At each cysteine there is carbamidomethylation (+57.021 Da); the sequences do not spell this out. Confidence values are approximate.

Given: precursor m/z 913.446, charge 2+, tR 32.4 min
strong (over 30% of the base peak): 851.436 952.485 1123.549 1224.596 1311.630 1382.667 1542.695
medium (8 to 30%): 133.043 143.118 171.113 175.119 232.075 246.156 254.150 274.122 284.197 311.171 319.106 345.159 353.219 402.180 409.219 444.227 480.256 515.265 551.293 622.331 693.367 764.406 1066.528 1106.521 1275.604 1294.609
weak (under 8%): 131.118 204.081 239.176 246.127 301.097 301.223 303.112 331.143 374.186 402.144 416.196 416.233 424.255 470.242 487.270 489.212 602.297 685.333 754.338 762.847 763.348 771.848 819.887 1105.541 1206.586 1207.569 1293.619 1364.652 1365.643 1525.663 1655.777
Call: AVICASTGNTSAAAAAYAR [near certain]
Mods: only the fixed ones; Elemental formula: C75H124N24O27S; Calculated mass: 1824.8788 Da; Matched intensity: 89%; Backbone bonds with an ion: 17 of 18; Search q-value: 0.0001; From protein: Threonine synthase (thrC, P74193); Location: 111-129; Stretches of unproven order: A1-V2
Matched peaks:
133.04	imm. C(cam)
143.12	a2
171.11	b2
175.12	y1
204.08	CA-CO internal
232.08	CA internal
246.13	IC-CO internal
246.16	y2
274.12	IC internal
284.20	b3
301.10	CAS-H2O internal
319.11	CAS internal
345.16	ICA internal
409.22	y3
416.23	a4
444.23	b4
480.26	y4
487.27	a5
515.27	b5
551.29	y5
602.30	b6
622.33	y6
685.33	b7-H2O
693.37	y7
762.85	y16-H2O 2+
763.35	y16-H2O 2+ isotope
764.41	y8
771.85	y16 2+
819.89	y17-NH3 2+
851.44	y9
952.49	y10
1066.53	y11
1105.54	y12-H2O
1106.52	y12-NH3
1123.55	y12
1206.59	y13-H2O
1207.57	y13-NH3
1224.60	y13
1275.60	b14
1293.62	y14-H2O
1294.61	y14-NH3
1311.63	y14
1364.65	y15-H2O
1365.64	y15-NH3
1382.67	y15
1525.66	y16-NH3
1542.70	y16
1655.78	y17

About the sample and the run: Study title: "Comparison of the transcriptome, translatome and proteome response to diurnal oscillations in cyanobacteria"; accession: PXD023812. Biological source: Synechocystis sp. PCC 6803 substr. GT-I. Enzyme: trypsin. Fragment spectra were generated by HCD and measured on Q Exactive HF.